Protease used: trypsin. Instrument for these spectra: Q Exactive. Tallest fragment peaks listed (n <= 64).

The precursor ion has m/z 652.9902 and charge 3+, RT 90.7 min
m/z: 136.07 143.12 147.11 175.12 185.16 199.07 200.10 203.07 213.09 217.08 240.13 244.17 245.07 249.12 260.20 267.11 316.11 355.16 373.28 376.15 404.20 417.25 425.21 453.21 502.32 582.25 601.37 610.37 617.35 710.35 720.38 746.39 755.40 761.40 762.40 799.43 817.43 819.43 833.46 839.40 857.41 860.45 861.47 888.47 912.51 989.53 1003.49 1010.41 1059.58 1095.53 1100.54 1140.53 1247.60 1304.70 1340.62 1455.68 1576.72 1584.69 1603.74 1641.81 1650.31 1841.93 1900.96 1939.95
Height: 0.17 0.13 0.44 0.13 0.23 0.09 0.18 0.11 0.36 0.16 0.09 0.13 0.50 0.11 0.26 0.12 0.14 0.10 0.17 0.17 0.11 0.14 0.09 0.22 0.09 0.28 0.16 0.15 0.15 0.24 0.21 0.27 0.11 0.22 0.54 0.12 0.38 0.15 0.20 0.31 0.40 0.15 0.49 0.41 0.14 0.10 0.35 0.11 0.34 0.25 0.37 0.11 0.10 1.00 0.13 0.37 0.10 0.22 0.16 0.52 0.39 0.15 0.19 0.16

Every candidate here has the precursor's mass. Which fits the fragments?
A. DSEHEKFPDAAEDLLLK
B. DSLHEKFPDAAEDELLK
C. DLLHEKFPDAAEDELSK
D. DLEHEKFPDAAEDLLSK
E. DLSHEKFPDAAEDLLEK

B: DSLHEKFPDAAEDELLK. b and y ions with a match: 6 for A, 21 for B, 4 for C, 2 for D and 17 for E.

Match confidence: 0.99
Peaks accounted for: 147.11 (y_1), 203.07 (b_2), 260.20 (y_2), 316.11 (internal AED), 355.16 (internal PDAA), 373.28 (y_3), 425.21 (a_4), 453.21 (b_4), 502.32 (y_4), 582.25 (b_5), 617.35 (y_5), 710.35 (b_6), 746.39 (y_6), 799.43 (y_7-H2O), 817.43 (y_7), 839.40 (b_7-H2O), 857.41 (b_7), 888.47 (y_8), 1003.49 (y_9), 1100.54 (y_10), 1140.53 (b_10), 1247.60 (y_11), 1340.62 (b_12), 1584.69 (b_14), 1641.81 (y_14), 1841.93 (y_16)